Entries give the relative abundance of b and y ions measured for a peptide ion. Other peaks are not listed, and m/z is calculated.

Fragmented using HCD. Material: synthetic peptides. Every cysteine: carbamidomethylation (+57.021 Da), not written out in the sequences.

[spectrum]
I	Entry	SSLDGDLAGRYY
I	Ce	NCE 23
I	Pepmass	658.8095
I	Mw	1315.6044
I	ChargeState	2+
#Product m/z  Relative  label
175.071  26  b2
182.081  55  y1
288.155  11  b3
345.145  32  y2
403.182  32  b4
460.204  5  b5
486.741  18  b10^2
501.246  9  y3
515.235  2  y9^2
558.267  100  y4
571.777  34  y10^2
575.231  25  b6
615.293  6  y11^2
629.304  98  y5
688.315  15  b7
742.388  47  y6
759.352  17  b8
857.415  22  y7
914.437  69  y8
972.474  31  b10
1029.464  87  y9
1135.538  23  b11
1142.548  15  y10

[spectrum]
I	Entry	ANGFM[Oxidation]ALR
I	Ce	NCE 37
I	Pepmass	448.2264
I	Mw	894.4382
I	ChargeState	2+
#Product m/z  Relative  label
175.119  86  y1
186.087  41  b2
243.109  16  b3
253.641  2  y4^2
288.203  30  y2
327.176  3  y5^2
359.240  100  y3
506.276  77  y4
653.344  12  y5
710.365  28  y6

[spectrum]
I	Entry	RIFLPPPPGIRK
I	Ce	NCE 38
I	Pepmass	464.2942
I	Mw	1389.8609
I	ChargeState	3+
#Product m/z  Relative  label
147.113  1  y1
270.192  2  b2
285.690  1  y5^2
314.202  1  b5^2
334.216  3  y6^2
382.742  2  y7^2
417.261  20  b3
473.319  2  y4
530.345  100  b4
570.372  29  y5
667.425  22  y6
764.478  9  y7

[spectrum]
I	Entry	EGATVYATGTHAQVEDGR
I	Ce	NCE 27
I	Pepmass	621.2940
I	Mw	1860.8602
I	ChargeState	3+
#Product m/z  Relative  label
187.071  3  b2
232.140  8  y2
258.108  3  b3
347.167  2  y3
359.156  3  b4
456.220  3  y8^2
458.225  2  b5
476.210  2  y4
506.744  1  y9^2
535.255  6  y10^2
575.278  2  y5
585.779  18  y11^2
693.836  8  b14^2
702.829  100  y13^2
703.337  70  y6
752.363  20  y14^2
774.374  4  y7
802.887  13  y15^2
838.405  3  y16^2
866.916  2  y17^2
911.433  3  y8
1069.502  2  y10
1170.550  1  y11

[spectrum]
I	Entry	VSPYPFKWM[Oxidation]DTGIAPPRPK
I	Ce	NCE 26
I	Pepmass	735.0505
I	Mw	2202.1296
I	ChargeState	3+
#Product m/z  Relative  label
147.113  1  y1
187.108  12  b2
244.166  2  y2
297.690  12  y5^2
333.208  7  y6^2
418.261  2  y8^2
447.224  6  b4
468.785  3  y9^2
497.319  6  y4
594.372  60  y5
665.409  35  y6
684.818  2  b11^2
692.856  3  y12^2
713.329  5  b12^2
756.903  4  y13^2
769.871  3  b13^2
778.493  4  y7
805.390  2  b14^2
830.437  3  y14^2
835.515  12  y8
878.964  100  y15^2
936.562  4  y9
960.495  8  y16^2
980.493  1  b17^2
1009.022  32  y17^2
1051.589  3  y10
1052.538  2  y18^2
1267.582  1  b10
1384.704  1  y12
1425.651  2  b12

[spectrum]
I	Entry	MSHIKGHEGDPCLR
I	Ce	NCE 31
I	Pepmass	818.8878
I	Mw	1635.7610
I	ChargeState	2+
#Product m/z  Relative  label
175.119  4  y1
356.139  41  b3
469.223  19  b4
545.286  100  y4
584.780  4  y10^2
597.318  6  b5
641.322  5  y11^2
654.339  5  b6
709.852  13  y12^2
717.335  8  y6
753.368  6  y13^2
791.398  4  b7
846.377  6  y7
920.441  4  b8
983.436  8  y8
1040.458  32  y9
1092.489  35  b10
1168.553  29  y10
1281.637  7  y11

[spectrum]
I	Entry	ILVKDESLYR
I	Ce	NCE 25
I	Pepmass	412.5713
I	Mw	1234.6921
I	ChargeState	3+
#Product m/z  Relative  label
175.119  4  y1
227.175  14  b2
338.182  14  y2
451.266  8  y3
455.735  65  y7^2
505.269  100  y8^2
538.298  11  y4
561.811  90  y9^2
667.341  11  y5
782.368  53  y6
785.440  3  b7
910.463  17  y7

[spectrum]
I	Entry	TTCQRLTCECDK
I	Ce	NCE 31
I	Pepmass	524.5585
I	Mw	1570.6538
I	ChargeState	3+
#Product m/z  Relative  label
147.113  7  y1
203.103  14  b2
262.140  4  y2
422.170  6  y3
541.242  6  y8^2
551.213  3  y4
605.271  21  y9^2
647.293  1  b5
685.286  100  y10^2
711.244  8  y5
735.810  33  y11^2
812.291  5  y6
925.375  2  y7

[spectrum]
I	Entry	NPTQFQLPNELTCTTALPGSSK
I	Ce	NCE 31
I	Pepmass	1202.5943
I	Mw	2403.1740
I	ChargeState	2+
#Product m/z  Relative  label
147.113  1  y1
212.103  16  b2
234.145  3  y2
313.151  6  b3
321.177  4  y3
378.198  4  y4
441.209  14  b4
475.251  100  y5
588.278  6  b5
588.335  8  y6
618.319  2  y12^2
659.372  6  y7
716.336  15  b6
760.420  5  y8
788.388  1  y15^2
829.420  14  b7
861.468  4  y9
1021.498  4  y10
1122.546  5  y11
1169.559  2  b10
1235.630  2  y12
1364.673  1  y13
1575.768  18  y15
1688.852  2  y16

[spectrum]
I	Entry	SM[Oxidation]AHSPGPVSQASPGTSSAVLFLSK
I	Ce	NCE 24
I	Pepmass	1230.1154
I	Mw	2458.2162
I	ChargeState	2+
#Product m/z  Relative  label
234.145  6  y2
347.229  12  y3
443.171  28  b4
494.297  30  y4
530.203  100  b5
607.381  21  y5
684.277  8  b7
706.450  8  y6
777.487  3  y7
864.519  8  y8
877.394  3  b19^2
880.398  15  b9
926.928  17  b20^2
951.551  3  y9
965.518  12  y20^2
967.430  3  b10
983.470  17  b21^2
1009.034  27  y21^2
1057.005  36  b22^2
1077.563  16  y22^2
1095.489  9  b11
1113.082  15  y23^2
1113.547  46  b23^2
1157.063  15  b24^2
1166.526  23  b12
1206.673  36  y12
1253.558  38  b13
1293.705  21  y13
1364.742  9  y14
1579.833  12  y16
1753.781  5  b19
1775.954  9  y18
1852.849  7  b20
1930.028  58  y20
1965.933  10  b21

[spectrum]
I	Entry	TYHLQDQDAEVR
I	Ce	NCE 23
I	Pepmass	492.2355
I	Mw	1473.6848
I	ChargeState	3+
#Product m/z  Relative  label
175.119  6  y1
237.637  6  y4^2
265.118  3  b2
274.187  30  y2
295.151  4  y5^2
322.164  8  b5^2
359.180  5  y6^2
379.677  31  b6^2
402.177  11  b3
403.230  43  y3
416.693  5  y7^2
443.706  20  b7^2
474.267  65  y4
480.723  2  y8^2
501.220  35  b8^2
515.261  10  b4
536.738  4  b9^2
589.294  100  y5
601.260  2  b10^2
605.794  7  y10^2
643.320  22  b5
687.326  4  y11^2
717.353  9  y6
758.347  21  b6
832.380  7  y7
886.405  6  b7
1001.432  7  b8
1072.469  1  b9

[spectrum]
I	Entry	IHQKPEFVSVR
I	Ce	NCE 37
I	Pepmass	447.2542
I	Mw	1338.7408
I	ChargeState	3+
#Product m/z  Relative  label
175.119  43  y1
251.150  43  b2
254.156  1  b4^2
274.187  8  y2
361.219  77  y3
379.209  15  b3
417.229  10  y7^2
460.288  64  y4
481.277  2  y8^2
607.356  74  y5
613.836  2  y10^2
736.399  26  y6
833.452  100  y7
961.547  16  y8
1089.605  4  y9

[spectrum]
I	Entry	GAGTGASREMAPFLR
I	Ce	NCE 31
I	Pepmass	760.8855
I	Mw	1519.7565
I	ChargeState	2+
#Product m/z  Relative  label
175.119  100  y1
532.324  25  y4
989.447  50  b11
1346.652  25  b14